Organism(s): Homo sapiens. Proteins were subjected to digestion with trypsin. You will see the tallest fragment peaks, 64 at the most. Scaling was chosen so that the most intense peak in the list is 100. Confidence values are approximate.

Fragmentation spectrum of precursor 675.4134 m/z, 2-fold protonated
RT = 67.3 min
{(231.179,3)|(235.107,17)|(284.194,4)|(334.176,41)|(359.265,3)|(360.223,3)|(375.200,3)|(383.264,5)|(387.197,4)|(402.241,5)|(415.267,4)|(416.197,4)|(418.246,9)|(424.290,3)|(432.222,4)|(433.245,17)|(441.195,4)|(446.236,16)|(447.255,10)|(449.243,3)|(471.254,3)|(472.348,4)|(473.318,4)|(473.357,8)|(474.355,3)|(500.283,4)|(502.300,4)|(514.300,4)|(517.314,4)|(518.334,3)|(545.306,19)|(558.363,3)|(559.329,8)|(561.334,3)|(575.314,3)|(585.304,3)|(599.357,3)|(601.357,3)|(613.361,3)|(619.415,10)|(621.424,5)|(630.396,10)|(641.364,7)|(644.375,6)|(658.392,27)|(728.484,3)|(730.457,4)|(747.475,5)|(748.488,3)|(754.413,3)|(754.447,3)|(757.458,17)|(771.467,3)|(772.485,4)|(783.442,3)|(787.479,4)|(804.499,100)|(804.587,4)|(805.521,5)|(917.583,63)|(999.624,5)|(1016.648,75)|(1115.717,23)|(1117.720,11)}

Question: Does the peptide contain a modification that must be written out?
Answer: No modifications to list.

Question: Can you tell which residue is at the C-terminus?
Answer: Lysine, K.

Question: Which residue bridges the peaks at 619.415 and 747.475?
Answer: Between the peaks lies a gap of 128.060, matching glutamine (Q), for which the residue mass is 128.059.

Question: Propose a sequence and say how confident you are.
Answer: AYVVLGQFLVLK
How sure: 99%
Next best: nothing close

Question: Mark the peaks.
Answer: b2 235.107; b3 334.176; y3 359.265; b4 433.245; LGQF internal 446.236; y4 472.348; y10^2 558.363; y5 619.415; y6-NH3 730.457; y6 747.475; y7-NH3 787.479; y7 804.499; y8 917.583; y9-NH3 999.624; y9 1016.648; y10 1115.717